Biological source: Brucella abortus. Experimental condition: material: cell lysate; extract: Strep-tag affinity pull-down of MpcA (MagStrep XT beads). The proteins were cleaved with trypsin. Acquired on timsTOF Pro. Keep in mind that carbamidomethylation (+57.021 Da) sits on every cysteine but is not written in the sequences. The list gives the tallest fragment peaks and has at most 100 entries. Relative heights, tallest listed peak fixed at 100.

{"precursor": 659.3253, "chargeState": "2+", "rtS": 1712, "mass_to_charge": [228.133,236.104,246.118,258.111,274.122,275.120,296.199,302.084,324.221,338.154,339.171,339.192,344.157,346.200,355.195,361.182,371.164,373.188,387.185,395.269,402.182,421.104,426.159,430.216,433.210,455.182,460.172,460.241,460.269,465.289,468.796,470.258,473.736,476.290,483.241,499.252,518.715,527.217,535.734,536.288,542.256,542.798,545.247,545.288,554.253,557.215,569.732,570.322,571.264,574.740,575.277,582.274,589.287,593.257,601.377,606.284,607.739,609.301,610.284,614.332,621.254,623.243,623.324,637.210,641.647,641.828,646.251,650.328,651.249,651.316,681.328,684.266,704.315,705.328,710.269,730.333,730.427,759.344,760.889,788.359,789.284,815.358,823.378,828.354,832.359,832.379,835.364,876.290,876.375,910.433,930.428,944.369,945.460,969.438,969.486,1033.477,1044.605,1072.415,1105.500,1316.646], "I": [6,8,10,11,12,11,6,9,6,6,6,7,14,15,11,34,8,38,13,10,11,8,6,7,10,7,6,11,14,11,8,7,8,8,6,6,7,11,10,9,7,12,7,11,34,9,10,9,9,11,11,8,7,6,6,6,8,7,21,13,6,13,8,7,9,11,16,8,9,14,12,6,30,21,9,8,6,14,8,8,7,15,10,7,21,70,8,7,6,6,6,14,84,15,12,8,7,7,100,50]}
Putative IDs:
1) VLCLQEDVADR (near certain, 99%)
PTMs: only the fixed ones; Calculated mass: 1316.6395 Da; Mass error: -2.6 ppm; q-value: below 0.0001; From protein: Bifunctional protein PutA (BruAb2_0509, Q578K6); Species: Brucella abortus; Residues the ladder does not order: V1-L2, D7-V8, A9-R11
Peak annotations:
- y3-NH3+, 344.16
- y3+, 361.18
- b3+, 373.19
- internal CLQ, 402.18
- y5+, 575.28
- b5+, 614.33
- prec-H2O++, 650.33
- y6+, 704.32
- y7-NH3+, 815.36
- y7+, 832.38
- y8+, 945.46
- y9+, 1105.50